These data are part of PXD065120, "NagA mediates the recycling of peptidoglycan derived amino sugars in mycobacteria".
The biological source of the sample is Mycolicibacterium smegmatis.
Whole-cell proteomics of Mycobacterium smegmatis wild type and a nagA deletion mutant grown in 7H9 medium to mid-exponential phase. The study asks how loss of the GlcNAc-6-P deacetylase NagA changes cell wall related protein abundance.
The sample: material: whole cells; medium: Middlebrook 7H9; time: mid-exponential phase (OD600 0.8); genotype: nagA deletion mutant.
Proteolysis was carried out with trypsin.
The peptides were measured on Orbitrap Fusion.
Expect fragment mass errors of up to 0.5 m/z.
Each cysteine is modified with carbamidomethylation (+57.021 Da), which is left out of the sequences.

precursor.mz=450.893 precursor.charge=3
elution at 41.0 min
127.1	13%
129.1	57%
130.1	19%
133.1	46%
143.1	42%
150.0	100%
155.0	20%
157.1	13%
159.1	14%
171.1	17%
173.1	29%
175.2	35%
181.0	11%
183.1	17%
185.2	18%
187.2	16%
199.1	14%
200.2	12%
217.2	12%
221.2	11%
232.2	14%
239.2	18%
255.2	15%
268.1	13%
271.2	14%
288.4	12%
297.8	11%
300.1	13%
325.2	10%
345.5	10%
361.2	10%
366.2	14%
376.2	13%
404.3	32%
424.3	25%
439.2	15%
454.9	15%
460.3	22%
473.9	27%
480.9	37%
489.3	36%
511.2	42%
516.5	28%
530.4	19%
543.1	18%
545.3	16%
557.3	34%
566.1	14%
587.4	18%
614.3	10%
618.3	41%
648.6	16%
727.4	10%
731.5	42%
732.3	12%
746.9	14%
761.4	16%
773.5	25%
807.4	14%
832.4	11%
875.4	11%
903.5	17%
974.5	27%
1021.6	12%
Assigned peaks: 155.0 b(2)-NH3, 157.1 y(1)-H2O, 175.2 y(1), 288.4 y(2), 460.3 y(4), 903.5 y(8)
Peptide call: NGFESIDKGDLR, probability 90%
Calculated monoisotopic mass: 1349.6575 Da
Intensity explained: 9%
Bond coverage: 4 of 11
Protein: assimilatory sulfite reductase (ferredoxin) (MSMEI_4414, I7FQ98)
Taxon: Mycolicibacterium smegmatis
Order taken from the database: N1-E4, S5-K8, G9-D10